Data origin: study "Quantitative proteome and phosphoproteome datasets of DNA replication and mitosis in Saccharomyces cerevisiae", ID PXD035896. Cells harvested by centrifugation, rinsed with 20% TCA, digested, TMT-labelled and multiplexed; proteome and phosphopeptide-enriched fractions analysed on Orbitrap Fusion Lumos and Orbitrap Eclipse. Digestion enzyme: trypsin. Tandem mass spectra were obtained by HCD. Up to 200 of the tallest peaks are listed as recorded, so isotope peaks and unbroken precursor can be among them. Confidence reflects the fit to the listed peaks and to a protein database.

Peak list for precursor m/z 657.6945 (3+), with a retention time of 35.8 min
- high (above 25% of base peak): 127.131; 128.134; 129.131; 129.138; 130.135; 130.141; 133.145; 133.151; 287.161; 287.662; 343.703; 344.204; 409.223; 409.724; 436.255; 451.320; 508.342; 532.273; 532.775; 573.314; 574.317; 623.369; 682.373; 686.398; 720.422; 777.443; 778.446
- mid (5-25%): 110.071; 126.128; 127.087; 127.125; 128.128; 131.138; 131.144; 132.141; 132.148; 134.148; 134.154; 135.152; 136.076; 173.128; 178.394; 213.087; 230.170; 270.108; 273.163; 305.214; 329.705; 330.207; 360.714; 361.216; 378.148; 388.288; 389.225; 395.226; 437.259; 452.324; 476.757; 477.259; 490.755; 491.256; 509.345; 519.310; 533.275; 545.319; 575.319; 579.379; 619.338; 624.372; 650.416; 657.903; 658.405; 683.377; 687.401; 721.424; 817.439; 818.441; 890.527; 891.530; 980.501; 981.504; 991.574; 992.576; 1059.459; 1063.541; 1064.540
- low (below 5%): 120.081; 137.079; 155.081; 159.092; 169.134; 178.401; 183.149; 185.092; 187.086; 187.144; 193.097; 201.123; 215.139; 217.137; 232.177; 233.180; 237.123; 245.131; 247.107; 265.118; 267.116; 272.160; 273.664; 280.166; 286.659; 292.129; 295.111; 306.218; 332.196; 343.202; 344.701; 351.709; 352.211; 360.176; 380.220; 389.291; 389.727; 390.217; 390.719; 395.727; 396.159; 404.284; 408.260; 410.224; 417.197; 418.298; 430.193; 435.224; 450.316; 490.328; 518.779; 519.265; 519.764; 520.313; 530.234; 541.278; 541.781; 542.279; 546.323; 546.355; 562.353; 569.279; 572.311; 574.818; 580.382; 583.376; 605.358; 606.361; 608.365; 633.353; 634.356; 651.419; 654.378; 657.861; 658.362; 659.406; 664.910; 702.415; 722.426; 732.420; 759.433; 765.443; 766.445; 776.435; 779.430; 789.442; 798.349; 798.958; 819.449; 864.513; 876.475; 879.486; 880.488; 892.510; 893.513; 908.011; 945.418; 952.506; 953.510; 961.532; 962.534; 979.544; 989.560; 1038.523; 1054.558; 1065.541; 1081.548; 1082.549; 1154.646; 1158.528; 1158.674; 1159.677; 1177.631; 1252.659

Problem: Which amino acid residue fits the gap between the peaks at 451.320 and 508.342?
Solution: Here the gap is 57.022, a match for glycine (G) with its residue mass of 57.021.

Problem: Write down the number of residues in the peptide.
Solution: It contains 12 residues.

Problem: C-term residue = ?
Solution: The residue is lysine (K).

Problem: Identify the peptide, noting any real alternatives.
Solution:
#1 [+304.2071]-MHLMYTLGPDGK[+304.2071] (almost certain)

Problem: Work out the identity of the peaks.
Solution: 451.320 (y1) | 508.342 (y2) | 623.369 (y3) | 720.422 (y4) | 360.714 (y4^2) | 777.443 (y5) | 389.225 (y5^2) | 890.527 (y6) | 991.574 (y7) | 1154.646 (y8) | 436.255 (b1) | 573.314 (b2) | 287.161 (b2^2) | 686.398 (b3) | 343.703 (b3^2) | 817.439 (b4) | 409.223 (b4^2) | 980.501 (b5) | 490.755 (b5^2) | 1081.548 (b6) | 541.278 (b6^2) | 490.328 (y2-H2O) | 605.358 (y3-H2O) | 702.415 (y4-H2O) | 351.709 (y4-H2O^2) | 759.433 (y5-H2O) | 380.220 (y5-H2O^2) | 1063.541 (b6-H2O) | 532.273 (b6-H2O^2) | 408.260 (a1) | 545.319 (a2) | 789.442 (a4) | 952.506 (a5) | 127.087 (int(GP-CO)) | 155.081 (int(GP)) | 185.092 (int(PD-CO)) | 187.144 (int(TL-CO)) | 213.087 (int(PD)) | 215.139 (int(TL)) | 217.137 (int(LM-CO)) | 237.123 (int(YT-CO)) | 245.131 (int(LM)) | 247.107 (int(YT-H2O)) | 265.118 (int(YT)) | 267.116 (int(MY-CO)) | 270.108 (int(GPD)) | 272.160 (int(TLG)) | 295.111 (int(MY)) | 378.148 (int(MYT-H2O)) | 396.159 (int(MYT)) | 435.224 (int(YTLG)) | 110.071 (imm(H)) | 136.076 (imm(Y)) | 305.214 (intact tag) | 126.128 (reporter) | 127.125 (reporter) | 127.131 (reporter) | 128.128 (reporter) | 128.134 (reporter) | 129.131 (reporter) | 129.138 (reporter) | 130.135 (reporter) | 130.141 (reporter) | 131.138 (reporter) | 131.144 (reporter) | 132.141 (reporter) | 132.148 (reporter) | 133.145 (reporter) | 133.151 (reporter) | 134.148 (reporter) | 134.154 (reporter) | 135.152 (reporter) | 137.079 (imm(Y) M+1) | 287.662 (b2^2 M+1) | 306.218 (intact tag M+1) | 344.204 (b3^2 M+1) | 352.211 (y4-H2O^2 M+1) | 361.216 (y4^2 M+1) | 389.727 (y5^2 M+1) | 409.724 (b4^2 M+1) | 410.224 (b4^2 M+2) | 437.259 (b1 M+1) | 452.324 (y1 M+1) | 509.345 (y2 M+1) | 541.781 (b6^2 M+1) | 542.279 (b6^2 M+2) | 546.323 (a2 M+1) | 574.317 (b2 M+1) | 575.319 (b2 M+2) | 606.361 (y3-H2O M+1) | 624.372 (y3 M+1) | 687.401 (b3 M+1) | 721.424 (y4 M+1) | 722.426 (y4 M+2) | 778.446 (y5 M+1) | 818.441 (b4 M+1) | 819.449 (b4 M+2) | 891.530 (y6 M+1) | 953.510 (a5 M+1) | 981.504 (b5 M+1) | 1064.540 (b6-H2O M+1) | 1065.541 (b6-H2O M+2) | 1082.549 (b6 M+1)
Further peaks fit a co-eluting peptide: [+304.2071]-VDYPISLNDAQK[+304.2071], 3+, precursor 657.70. Ions: 519.310 (b2) | 579.379 (y2) | 650.416 (y3) | 682.373 (b3) | 765.443 (y4) | 779.430 (b4) | 879.486 (y5) | 892.510 (b5) | 979.544 (b6) | 992.576 (y6)